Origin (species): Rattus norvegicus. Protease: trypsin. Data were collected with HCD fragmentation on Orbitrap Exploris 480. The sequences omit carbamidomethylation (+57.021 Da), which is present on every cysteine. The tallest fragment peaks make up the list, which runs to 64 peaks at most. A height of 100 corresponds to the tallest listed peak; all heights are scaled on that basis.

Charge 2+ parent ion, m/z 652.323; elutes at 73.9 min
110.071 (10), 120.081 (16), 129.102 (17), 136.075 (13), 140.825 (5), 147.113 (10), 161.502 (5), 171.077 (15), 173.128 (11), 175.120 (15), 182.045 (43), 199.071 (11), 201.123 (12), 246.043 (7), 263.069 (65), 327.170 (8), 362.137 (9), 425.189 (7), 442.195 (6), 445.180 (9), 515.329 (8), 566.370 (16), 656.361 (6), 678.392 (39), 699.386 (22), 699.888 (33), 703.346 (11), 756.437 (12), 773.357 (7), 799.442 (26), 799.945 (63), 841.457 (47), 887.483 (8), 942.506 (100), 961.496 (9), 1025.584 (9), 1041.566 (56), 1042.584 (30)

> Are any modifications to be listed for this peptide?
Yes. Modification(s): oxidation on M2.

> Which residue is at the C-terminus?
It is arginine (R).

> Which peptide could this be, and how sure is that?
DM(+15.99)VTYYLNLR - 99%

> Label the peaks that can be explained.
{"y7": 942.506, "b2": 263.069, "y8": 1041.566, "y6": 841.457, "y5": 678.392, "y1": 175.120, "imm(Y)": 136.075, "int. VT": 201.123, "b2-CH4SO": 199.071, "int. VT-CO": 173.128, "b3": 362.137, "b4-H2O": 445.180, "y4": 515.329}

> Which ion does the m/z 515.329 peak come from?
m/z 515.329, ion y4, the last 4 residues (LNLR), charge 1+.